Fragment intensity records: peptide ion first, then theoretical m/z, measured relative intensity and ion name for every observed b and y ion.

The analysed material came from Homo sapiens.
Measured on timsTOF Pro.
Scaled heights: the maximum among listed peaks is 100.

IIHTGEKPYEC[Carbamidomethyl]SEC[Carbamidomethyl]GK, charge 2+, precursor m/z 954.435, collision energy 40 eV
ion 364.165: 36 y_3+
ion 364.234: 100 b_3+
ion 465.282: 79 b_4+
ion 522.303: 54 b_5+
ion 651.346: 67 b_6+
ion 740.270: 49 y_6+
ion 779.441: 59 b_7+
ion 869.313: 30 y_7+
ion 1129.429: 74 y_9+
ion 1257.524: 64 y_10+
ion 1328.630: 27 b_11+
ion 1386.566: 39 y_11+
ion 1443.588: 46 y_12+
ion 1544.636: 23 y_13+

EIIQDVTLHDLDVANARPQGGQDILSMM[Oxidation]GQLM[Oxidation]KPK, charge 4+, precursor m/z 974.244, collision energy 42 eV
ion 244.166: 30 y_2+
ion 356.218: 71 b_3+
ion 372.261: 31 y_3+
ion 482.751: 54 y_8++
ion 484.277: 36 b_4+
ion 519.296: 54 y_4+
ion 548.272: 92 y_9++
ion 591.788: 100 y_10++
ion 599.304: 56 b_5+
ion 648.330: 70 y_11++
ion 696.854: 67 b_12++
ion 698.372: 67 b_6+
ion 704.872: 64 y_12++
ion 760.439: 41 y_6+
ion 799.420: 40 b_7+
ion 817.460: 64 y_7+
ion 826.414: 81 y_14++
ion 964.495: 60 y_8+
ion 1049.563: 39 b_9+
ion 1065.053: 75 b_19++
ion 1093.564: 65 b_20++
ion 1095.536: 69 y_9+
ion 1182.568: 10 y_10+
ion 1243.617: 75 b_23++
ion 1295.652: 11 y_11+
ion 1300.159: 81 b_24++
ion 1356.701: 65 b_25++
ion 1400.217: 29 b_26++
ion 1423.204: 58 y_26++
ion 1598.799: 46 y_29++

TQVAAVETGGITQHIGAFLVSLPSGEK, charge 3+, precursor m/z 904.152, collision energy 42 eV
ion 230.114: 75 b_2+
ion 276.155: 24 y_2+
ion 329.182: 50 b_3+
ion 400.219: 43 b_4+
ion 471.256: 66 b_5+
ion 517.262: 100 y_5+
ion 570.325: 33 b_6+
ion 630.346: 20 y_6+
ion 699.367: 39 b_7+
ion 717.378: 23 y_7+
ion 753.899: 30 b_15++
ion 782.410: 18 b_16++
ion 800.415: 11 b_8+
ion 816.446: 40 y_8+
ion 817.928: 34 b_17++
ion 857.436: 31 b_9+
ion 927.510: 27 y_18++
ion 929.530: 13 y_9+
ion 948.005: 23 b_19++
ion 956.020: 85 y_19++
ion 1006.544: 22 y_20++
ion 1027.542: 6 b_11+
ion 1071.066: 50 y_21++
ion 1076.599: 19 y_10+
ion 1097.597: 33 b_22++
ion 1120.600: 12 y_22++
ion 1147.636: 5 y_11+
ion 1156.118: 39 y_23++
ion 1191.637: 97 y_24++
ion 1204.657: 17 y_12+
ion 1241.171: 36 y_25++
ion 1454.800: 10 y_14+

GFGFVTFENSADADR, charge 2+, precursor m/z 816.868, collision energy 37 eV
ion 205.097: 79 b_2+
ion 262.119: 47 b_3+
ion 290.146: 37 y_2+
ion 361.183: 39 y_3+
ion 409.187: 100 b_4+
ion 476.210: 58 y_4+
ion 508.255: 66 b_5+
ion 547.247: 42 y_5+
ion 609.303: 65 b_6+
ion 634.279: 96 y_6+
ion 748.322: 80 y_7+
ion 756.372: 60 b_7+
ion 877.365: 77 y_8+
ion 885.414: 26 b_8+
ion 999.457: 29 b_9+
ion 1024.433: 10 y_9+
ion 1125.481: 50 y_10+
ion 1157.526: 11 b_11+
ion 1224.549: 75 y_11+

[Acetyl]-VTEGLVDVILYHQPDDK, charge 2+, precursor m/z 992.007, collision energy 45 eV
ion 262.140: 52 y_2+
ion 372.177: 14 b_3+
ion 377.167: 25 y_3+
ion 429.198: 78 b_4+
ion 474.219: 75 y_4+
ion 542.282: 100 b_5+
ion 602.278: 29 y_5+
ion 641.350: 43 b_6+
ion 739.337: 32 y_6+
ion 756.377: 42 b_7+
ion 855.446: 29 b_8+
ion 902.400: 44 y_7+
ion 968.530: 13 b_9+
ion 1015.484: 22 y_8+
ion 1081.614: 29 b_10+
ion 1128.568: 5 y_9+
ion 1227.637: 13 y_10+
ion 1342.664: 18 y_11+
ion 1441.732: 33 y_12+
ion 1509.795: 12 b_13+
ion 1611.838: 23 y_14+

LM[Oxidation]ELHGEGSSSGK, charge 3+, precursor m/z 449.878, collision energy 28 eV
ion 204.134: 23 y_2+
ion 261.127: 24 b_2+
ion 291.166: 21 y_3+
ion 326.151: 15 y_7++
ion 349.171: 13 b_6++
ion 378.198: 50 y_4+
ion 390.169: 14 b_3+
ion 423.191: 39 y_9++
ion 465.230: 16 y_5+
ion 479.733: 17 y_10++
ion 503.253: 13 b_4+
ion 522.252: 41 y_6+
ion 529.235: 14 b_10++
ion 544.254: 22 y_11++
ion 617.772: 14 y_12++
ion 640.312: 9 b_5+
ion 651.294: 33 y_7+
ion 708.316: 100 y_8+
ion 826.376: 3 b_7+
ion 845.375: 39 y_9+
ion 958.459: 12 y_10+
ion 970.430: 6 b_9+

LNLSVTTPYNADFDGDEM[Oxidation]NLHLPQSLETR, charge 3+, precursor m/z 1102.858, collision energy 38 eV
ion 228.134: 33 b_2+
ion 341.218: 55 b_3+
ion 405.209: 6 y_3+
ion 428.250: 50 b_4+
ion 527.319: 72 b_5+
ion 628.366: 45 b_6+
ion 729.414: 39 b_7+
ion 792.396: 39 y_13++
ion 826.467: 30 b_8+
ion 830.437: 90 y_7+
ion 878.420: 58 y_15++
ion 935.934: 46 y_16++
ion 1009.468: 28 y_17++
ion 1066.981: 42 y_18++
ion 1102.500: 89 y_19++
ion 1103.573: 36 b_10+
ion 1159.521: 43 y_20++
ion 1193.664: 16 y_10+
ion 1241.053: 27 y_21++
ion 1289.579: 100 y_22++
ion 1289.637: 6 b_12+
ion 1340.103: 54 y_23++
ion 1390.627: 35 y_24++
ion 1436.706: 26 b_13+
ion 1440.161: 32 y_25++
ion 1451.682: 22 b_26++
ion 1483.677: 24 y_26++

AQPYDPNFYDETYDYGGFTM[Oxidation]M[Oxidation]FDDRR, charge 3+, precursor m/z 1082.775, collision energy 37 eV
ion 200.103: 86 b_2+
ion 331.220: 24 y_2+
ion 446.247: 54 y_3+
ion 575.246: 86 b_5+
ion 682.790: 86 y_11++
ion 708.342: 57 y_5+
ion 786.342: 51 b_7+
ion 1018.412: 27 y_16++
ion 1096.473: 96 b_9+
ion 1157.457: 46 y_18++
ion 1336.539: 100 y_21++
ion 1394.052: 63 y_22++
ion 1524.110: 93 y_24++

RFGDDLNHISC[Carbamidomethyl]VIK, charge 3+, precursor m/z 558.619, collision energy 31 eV
ion 260.197: 61 y_2+
ion 409.693: 85 b_7++
ion 428.739: 100 y_7++
ion 476.225: 38 b_4+
ion 478.223: 75 b_8++
ion 534.765: 56 b_9++
ion 578.281: 94 b_10++
ion 591.252: 72 b_5+
ion 606.328: 56 y_5+
ion 658.296: 68 b_11++
ion 704.336: 29 b_6+
ion 707.830: 59 b_12++
ion 719.412: 22 y_6+
ion 818.379: 92 b_7+
ion 856.471: 36 y_7+
ion 955.438: 36 b_8+
ion 1068.522: 10 b_9+

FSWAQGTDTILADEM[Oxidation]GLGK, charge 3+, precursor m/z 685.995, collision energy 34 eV
ion 204.134: 24 y_2+
ion 235.108: 9 b_2+
ion 317.218: 10 y_3+
ion 374.240: 18 y_4+
ion 383.176: 29 y_7++
ion 418.695: 20 y_8++
ion 421.187: 33 b_3+
ion 475.237: 38 y_9++
ion 492.224: 54 b_4+
ion 521.275: 20 y_5+
ion 620.283: 51 b_5+
ion 650.318: 31 y_6+
ion 677.304: 9 b_6+
ion 765.345: 53 y_7+
ion 778.352: 11 b_7+
ion 818.398: 4 y_16++
ion 836.382: 100 y_8+
ion 893.379: 37 b_8+
ion 949.466: 55 y_9+
ion 994.427: 28 b_9+
ion 1062.550: 4 y_10+
ion 1107.510: 13 b_10+

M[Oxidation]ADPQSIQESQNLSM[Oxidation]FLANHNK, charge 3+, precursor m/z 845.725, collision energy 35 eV
ion 219.080: 46 b_2+
ion 334.107: 100 b_3+
ion 398.215: 27 y_3+
ion 431.159: 36 b_4+
ion 512.258: 26 y_4+
ion 539.261: 51 y_9++
ion 559.218: 25 b_5+
ion 583.295: 35 y_5+
ion 595.803: 16 y_10++
ion 646.250: 41 b_6+
ion 696.379: 26 y_6+
ion 716.854: 23 y_12++
ion 759.334: 28 b_7+
ion 760.370: 31 y_13++
ion 824.891: 23 y_14++
ion 843.447: 31 y_7+
ion 887.393: 31 b_8+
ion 888.920: 36 y_15++
ion 945.462: 27 y_16++
ion 988.978: 23 y_17++
ion 990.483: 30 y_8+
ion 1016.435: 30 b_9+
ion 1053.008: 32 y_18++
ion 1077.515: 16 y_9+
ion 1101.534: 74 y_19++
ion 1159.047: 30 y_20++
ion 1194.566: 36 y_21++
ion 1195.031: 25 b_21++

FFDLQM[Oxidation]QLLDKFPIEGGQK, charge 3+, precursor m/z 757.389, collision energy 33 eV
ion 295.144: 39 b_2+
ion 364.701: 100 y_7++
ion 389.214: 46 y_4+
ion 410.171: 96 b_3+
ion 438.235: 63 y_8++
ion 502.282: 72 y_9++
ion 518.257: 29 y_5+
ion 631.341: 31 y_6+
ion 728.394: 9 y_7+
ion 771.887: 45 b_12++
ion 810.427: 35 y_14++
ion 874.456: 53 y_15++
ion 875.462: 8 y_8+
ion 926.408: 72 b_7+
ion 930.998: 48 y_16++
ion 988.512: 66 y_17++
ion 1039.492: 21 b_8+
ion 1062.046: 8 y_18++
ion 1062.527: 45 b_18++
ion 1231.668: 36 y_11+